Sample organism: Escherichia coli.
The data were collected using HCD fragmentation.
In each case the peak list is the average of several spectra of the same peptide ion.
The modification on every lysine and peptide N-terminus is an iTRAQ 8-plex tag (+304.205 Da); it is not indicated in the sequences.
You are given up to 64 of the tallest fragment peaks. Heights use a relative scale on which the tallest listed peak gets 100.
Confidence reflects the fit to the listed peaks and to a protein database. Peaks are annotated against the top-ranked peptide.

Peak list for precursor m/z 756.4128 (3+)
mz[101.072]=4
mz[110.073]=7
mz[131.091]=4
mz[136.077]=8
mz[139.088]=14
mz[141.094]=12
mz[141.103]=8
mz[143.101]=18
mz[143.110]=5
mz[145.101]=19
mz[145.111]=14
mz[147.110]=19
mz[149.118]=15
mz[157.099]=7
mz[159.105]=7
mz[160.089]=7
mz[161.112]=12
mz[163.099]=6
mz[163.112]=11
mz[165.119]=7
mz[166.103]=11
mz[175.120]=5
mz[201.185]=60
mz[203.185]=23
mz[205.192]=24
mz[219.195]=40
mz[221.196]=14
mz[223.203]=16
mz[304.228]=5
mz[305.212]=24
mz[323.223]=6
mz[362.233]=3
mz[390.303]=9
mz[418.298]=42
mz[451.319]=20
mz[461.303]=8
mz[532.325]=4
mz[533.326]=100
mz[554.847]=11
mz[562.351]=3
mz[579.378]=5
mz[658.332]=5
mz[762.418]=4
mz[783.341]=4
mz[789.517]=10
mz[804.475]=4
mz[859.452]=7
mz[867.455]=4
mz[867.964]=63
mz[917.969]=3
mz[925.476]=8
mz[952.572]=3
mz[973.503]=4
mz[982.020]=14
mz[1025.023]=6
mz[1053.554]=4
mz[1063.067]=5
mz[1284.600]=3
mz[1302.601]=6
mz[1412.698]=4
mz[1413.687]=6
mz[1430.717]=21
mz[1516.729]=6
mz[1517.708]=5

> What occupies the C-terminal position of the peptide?
Lysine (K).

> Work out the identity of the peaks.
451.319  y1+
579.378  y2+
789.517  y4+
952.572  y5+
554.847  y6++
762.418  y10++
867.964  y12++
925.476  y13++
418.298  b1+
533.326  b2+
658.332  b9++
562.351  y2-NH3+
859.452  y12-NH3++
390.303  a1+
101.072  Q immonium
136.077  Y immonium
305.212  tag ion

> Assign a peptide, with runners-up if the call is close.
IDPNGENDRYPLQK [0.99]

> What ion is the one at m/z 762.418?
What appears at m/z 762.418 is y10++, namely the last 10 residues (GENDRYPLQK), charge 2+.

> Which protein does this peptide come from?
NADH-quinone oxidoreductase subunit B (nuoB, P0AFC7), residues 8 to 21.

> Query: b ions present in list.
b1, b2 and b9.

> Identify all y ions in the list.
y1, y2, y4, y5, y6, y10, y12 and y13.